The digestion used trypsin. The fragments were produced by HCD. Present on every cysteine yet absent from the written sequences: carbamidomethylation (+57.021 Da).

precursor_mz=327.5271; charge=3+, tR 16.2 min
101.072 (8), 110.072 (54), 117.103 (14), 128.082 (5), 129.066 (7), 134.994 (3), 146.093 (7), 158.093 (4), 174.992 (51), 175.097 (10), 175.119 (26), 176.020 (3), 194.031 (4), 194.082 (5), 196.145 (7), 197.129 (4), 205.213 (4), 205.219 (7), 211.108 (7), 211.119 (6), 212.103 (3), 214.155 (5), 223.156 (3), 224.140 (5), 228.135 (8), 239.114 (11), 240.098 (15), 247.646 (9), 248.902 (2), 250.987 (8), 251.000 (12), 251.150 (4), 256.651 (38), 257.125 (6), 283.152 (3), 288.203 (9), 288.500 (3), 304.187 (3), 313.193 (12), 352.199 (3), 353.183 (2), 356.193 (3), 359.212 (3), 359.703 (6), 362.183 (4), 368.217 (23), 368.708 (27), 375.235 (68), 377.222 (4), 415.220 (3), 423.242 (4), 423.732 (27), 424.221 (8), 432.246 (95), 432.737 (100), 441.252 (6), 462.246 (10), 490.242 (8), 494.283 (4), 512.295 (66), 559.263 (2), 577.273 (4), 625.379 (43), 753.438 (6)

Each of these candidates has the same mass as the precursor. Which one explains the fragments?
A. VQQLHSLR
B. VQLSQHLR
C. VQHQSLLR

A, which is VQQLHSLR. For the b and y ions, the match counts are 12 for A, 6 for B and 6 for C.

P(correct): 0.99
Peaks accounted for: [(432.737, "y7-NH3 2+"), (432.246, "y7-H2O 2+"), (375.235, "y3"), (512.295, "y4"), (110.072, "imm H"), (625.379, "y5"), (256.651, "y4 2+"), (368.708, "y6-NH3 2+"), (175.119, "y1"), (368.217, "y6-H2O 2+"), (313.193, "y5 2+"), (288.203, "y2"), (247.646, "y4-H2O 2+"), (101.072, "imm Q"), (228.135, "b2"), (211.108, "b2-NH3"), (441.252, "y7 2+"), (753.438, "y6"), (257.125, "internal QQ"), (158.093, "y1-NH3"), (377.222, "y6 2+"), (251.150, "internal LH"), (494.283, "y4-H2O"), (223.156, "internal LH-CO"), (304.187, "y5-H2O 2+"), (356.193, "b3")]